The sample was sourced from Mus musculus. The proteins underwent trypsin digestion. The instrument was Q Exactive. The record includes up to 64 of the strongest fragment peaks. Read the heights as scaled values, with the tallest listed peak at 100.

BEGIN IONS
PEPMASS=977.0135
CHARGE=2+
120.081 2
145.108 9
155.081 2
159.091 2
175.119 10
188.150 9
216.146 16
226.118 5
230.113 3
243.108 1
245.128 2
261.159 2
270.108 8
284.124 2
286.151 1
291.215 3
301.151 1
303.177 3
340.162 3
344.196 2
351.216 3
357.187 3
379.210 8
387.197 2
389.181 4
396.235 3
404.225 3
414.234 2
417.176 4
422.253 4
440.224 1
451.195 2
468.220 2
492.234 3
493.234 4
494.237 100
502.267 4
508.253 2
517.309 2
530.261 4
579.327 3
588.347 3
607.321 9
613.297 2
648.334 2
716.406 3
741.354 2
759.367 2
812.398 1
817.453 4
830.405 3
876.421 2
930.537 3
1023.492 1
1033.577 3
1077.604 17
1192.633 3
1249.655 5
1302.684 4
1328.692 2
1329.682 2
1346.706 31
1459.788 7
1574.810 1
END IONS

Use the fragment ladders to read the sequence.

Precursor m/z 977.0135, charge 2+, neutral mass 1952.012 Da.

y series | from C-terminus | start H2O + H+ (19.018):
y1 175.119: +156.101 = R
y2 303.177: +128.058 = Q
y3 404.225: +101.048 = T
y4 517.309: +113.084 = L/I
y5 588.347: +71.038 = A
y6 716.406: +128.059 = Q
y7 817.453: +101.047 = T
y8 930.537: +113.084 = L/I
y9 1077.604: +147.067 = F
y10 1192.633: +115.029 = D
y11 1249.655: +57.022 = G
y12 1346.706: +97.051 = P
y13 1459.788: +113.082 = L/I
y14 1574.810: +115.022 = D
Delta (MH+ - last y): 378.21 = a mass that would fit A + Y, or F + S, or H + P, after taking off the terminal +144.10

b ions in order from the N-terminus, measured from a proton (1.007):
b1 216.146: +215.139 = A with the terminal +144.10
b2 379.210: +163.064 = Y
b3 494.237: +115.027 = D
b4 607.321: +113.084 = L/I
b? 876.421: +269.100 = unidentified residues
b? 1023.492: +147.071 = F

The spectrum is assigned to [iTRAQ4plex]-AYDLPGDFLTQALTQR, calculated mass 1952.013 Da. Note that the steps do not separate L from I.

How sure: secure, 99%
What each peak is: 175.119 is y1+, 303.177 is y2+, 404.225 is y3+, 517.309 is y4+, 588.347 is y5+, 716.406 is y6+, 817.453 is y7+, 930.537 is y8+, 1077.604 is y9+, 1192.633 is y10+, 1249.655 is y11+, 1346.706 is y12+, 1459.788 is y13+, 1574.810 is y14+, 216.146 is b1+, 379.210 is b2+, 494.237 is b3+, 607.321 is b4+, 876.421 is b7+, 1023.492 is b8+, 286.151 is y2-NH3+, 387.197 is y3-NH3+, 1328.692 is y12-H2O+, 1329.682 is y12-NH3+, 188.150 is a1+, 351.216 is a2+, 579.327 is a4+, 155.081 is int PG, 230.113 is int TQ, 261.159 is int FL, 270.108 is int PGD, 301.151 is int TQA, 414.234 is int LTQA, 417.176 is int PGDF, 530.261 is int PGDFL, 120.081 is imm F, 145.108 is tag ion